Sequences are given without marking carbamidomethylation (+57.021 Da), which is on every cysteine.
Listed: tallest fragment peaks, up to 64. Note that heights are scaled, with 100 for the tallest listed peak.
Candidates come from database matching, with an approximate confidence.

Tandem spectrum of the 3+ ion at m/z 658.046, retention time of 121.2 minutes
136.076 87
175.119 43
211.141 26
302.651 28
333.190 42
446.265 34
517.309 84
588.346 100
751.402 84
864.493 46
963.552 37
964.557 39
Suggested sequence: EAKPGVSNLLVIYAALTGR
ID confidence: 90%
PTMs: none; Molecular formula: C89H150N24O26; Intensity explained: 92%; Backbone bonds with an ion: 8 of 18; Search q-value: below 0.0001; Neutral mass: 1971.116 Da
Labelled peaks: 175.12 = y1; 333.19 = y3; 446.27 = y4; 517.31 = y5; 588.35 = y6; 751.40 = y7; 864.49 = y8; 963.55 = y9; 136.08 = Y immonium; 964.56 = y9 M+1

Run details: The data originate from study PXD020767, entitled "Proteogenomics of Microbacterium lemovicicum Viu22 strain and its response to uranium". Sample origin: Microbacterium sp. LEw-1055. Sample details: strain: Viu22. Digested with trypsin. The measurements were made on Q Exactive HF.